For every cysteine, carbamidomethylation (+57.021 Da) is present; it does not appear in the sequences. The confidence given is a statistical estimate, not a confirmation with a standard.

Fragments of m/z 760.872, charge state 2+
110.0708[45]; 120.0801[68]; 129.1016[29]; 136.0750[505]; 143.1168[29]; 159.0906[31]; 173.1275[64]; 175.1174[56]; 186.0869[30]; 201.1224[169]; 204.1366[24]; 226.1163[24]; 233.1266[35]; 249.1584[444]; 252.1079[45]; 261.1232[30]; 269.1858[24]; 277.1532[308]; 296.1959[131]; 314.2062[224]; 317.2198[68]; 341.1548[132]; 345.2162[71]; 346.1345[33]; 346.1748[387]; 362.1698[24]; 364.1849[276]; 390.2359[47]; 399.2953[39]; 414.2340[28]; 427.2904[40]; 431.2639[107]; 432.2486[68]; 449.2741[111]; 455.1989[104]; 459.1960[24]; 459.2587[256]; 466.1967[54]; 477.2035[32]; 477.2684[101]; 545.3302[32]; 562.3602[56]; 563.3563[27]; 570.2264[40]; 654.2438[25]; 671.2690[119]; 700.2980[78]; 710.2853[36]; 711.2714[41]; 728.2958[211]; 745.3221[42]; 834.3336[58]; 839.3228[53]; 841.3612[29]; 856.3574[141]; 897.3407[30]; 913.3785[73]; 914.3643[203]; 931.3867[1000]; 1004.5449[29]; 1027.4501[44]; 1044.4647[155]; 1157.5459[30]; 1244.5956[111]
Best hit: YLSLLPYTDNHQG
ID confidence: almost certain, 99%
Modifications: none
Chemical formula: C69H101N17O22
Theoretical neutral mass: 1519.7307 Da
Share of listed intensity explained: 80%
Bond coverage: 9 of 12
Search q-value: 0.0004
Observed mass: 1519.729 Da
Residues the ladder does not order: Y1-L2, H11-G13
Assigned peaks: immonium H (110.07) | immonium Y (136.08) | internal LS-CO (173.13) | y2-H2O (186.09) | internal LS (201.12) | internal PY-CO (233.13) | a2 (249.16) | internal NH (252.11) | internal PY (261.12) | b2 (277.15) | internal LSL-H2O (296.20) | internal LSL (314.21) | y3 (341.15) | b3-H2O (346.17) | internal PYT (362.17) | b3 (364.18) | internal LSLL (427.29) | a4 (449.27) | y4 (455.20) | b4-H2O (459.26) | y8(2+) (466.20) | b4 (477.27) | y5 (570.23) | y6-NH3 (654.24) | y6 (671.27) | internal PYTDNH (728.30) | y7 (834.33) | y8-H2O (913.38) | y8-NH3 (914.36) | y8 (931.39) | y9-NH3 (1027.45) | y9 (1044.46) | y10 (1157.55) | y11 (1244.60)

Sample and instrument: Sample details: organism: bacterioplankton community (unclassified bacteria); material: seawater, 0.2-3 µm filter fraction (free-living bacteria); setting: coastal North Sea, 1 m depth, spring phytoplankton bloom; time: sampling day 7; time of day: 9 pm (late); fraction: gel slice 19. Proteolysis: trypsin. Mass spectrometer Q Exactive, fragmentation HCD.